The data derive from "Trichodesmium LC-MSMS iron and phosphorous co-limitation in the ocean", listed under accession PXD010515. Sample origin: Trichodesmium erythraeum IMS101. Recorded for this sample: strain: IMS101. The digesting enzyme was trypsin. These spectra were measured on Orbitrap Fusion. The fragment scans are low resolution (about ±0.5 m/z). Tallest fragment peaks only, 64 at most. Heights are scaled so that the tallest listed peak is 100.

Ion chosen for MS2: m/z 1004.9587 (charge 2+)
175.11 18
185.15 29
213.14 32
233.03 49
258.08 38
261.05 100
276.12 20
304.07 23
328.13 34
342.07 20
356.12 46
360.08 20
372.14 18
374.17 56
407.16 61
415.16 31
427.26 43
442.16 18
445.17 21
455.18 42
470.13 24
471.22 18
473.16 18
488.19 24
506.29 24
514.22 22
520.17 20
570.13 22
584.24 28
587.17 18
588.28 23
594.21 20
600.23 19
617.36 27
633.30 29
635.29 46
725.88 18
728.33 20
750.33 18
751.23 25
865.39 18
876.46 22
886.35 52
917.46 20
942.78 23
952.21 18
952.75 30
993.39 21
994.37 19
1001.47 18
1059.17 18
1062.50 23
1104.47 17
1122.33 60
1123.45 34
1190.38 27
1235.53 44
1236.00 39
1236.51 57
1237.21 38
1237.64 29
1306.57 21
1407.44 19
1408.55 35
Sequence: EMLVETAIEQDDEVMEK, probability 99%
Formula: C83H137N19O34S2
Precursor error: +0.6 ppm
Cleavages seen: 13 of 16
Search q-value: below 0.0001
Taxon: Trichodesmium erythraeum
Precursor neutral mass: 2007.903 Da
Order not shown by the fragments: E1-M2, E5-T6, E16-K17
Interpreted peaks: [(233.03, "a2"), (261.05, "b2"), (276.12, "y2"), (356.12, "b3-H2O"), (374.17, "b3"), (407.16, "y3"), (445.17, "a4"), (455.18, "b4-H2O"), (473.16, "b4"), (488.19, "y4-H2O or y8-H2O^2"), (506.29, "y4"), (584.24, "b5-H2O"), (617.36, "y5-H2O"), (635.29, "y5"), (750.33, "y6"), (865.39, "y7"), (993.39, "y8"), (1104.47, "y9-H2O"), (1122.33, "y9"), (1123.45, "y9 M+1"), (1235.53, "y10"), (1306.57, "y11")]